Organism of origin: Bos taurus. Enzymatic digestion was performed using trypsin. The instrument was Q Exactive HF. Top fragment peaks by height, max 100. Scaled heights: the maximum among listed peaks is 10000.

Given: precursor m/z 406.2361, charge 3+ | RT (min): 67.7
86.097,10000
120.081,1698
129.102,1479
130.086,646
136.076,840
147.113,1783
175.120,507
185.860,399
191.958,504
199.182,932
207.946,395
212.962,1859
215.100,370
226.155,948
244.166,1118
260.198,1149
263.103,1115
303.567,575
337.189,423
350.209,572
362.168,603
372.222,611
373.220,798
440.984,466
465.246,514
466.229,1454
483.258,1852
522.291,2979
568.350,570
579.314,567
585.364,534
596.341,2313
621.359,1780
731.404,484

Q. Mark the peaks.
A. 147.113 -> y(1) +K, 260.198 -> y(2) +L, 522.291 -> y(4) +DF, 621.359 -> y(5) +V, 226.155 -> b(2) +KP, 483.258 -> b(4) +EQ, 596.341 -> b(5) +I, 129.102 -> y(1)-H2O, 130.086 -> y(1)-NH3, 337.189 -> b(3)-H2O, 465.246 -> b(4)-H2O, 466.229 -> b(4)-NH3, 579.314 -> b(5)-NH3, 568.350 -> a(5), 263.103 -> int. DF, 86.097 -> immonium L/I, 120.081 -> immonium F

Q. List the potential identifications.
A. KPEQIVDFLK, 99%

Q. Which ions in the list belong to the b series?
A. b2, b4 and b5.

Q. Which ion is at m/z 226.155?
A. The ion b(2) accounts for m/z 226.155: the first 2 residues (KP), charge 1+.

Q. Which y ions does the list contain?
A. y1, y2, y4 and y5.

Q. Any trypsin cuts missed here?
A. No site was missed.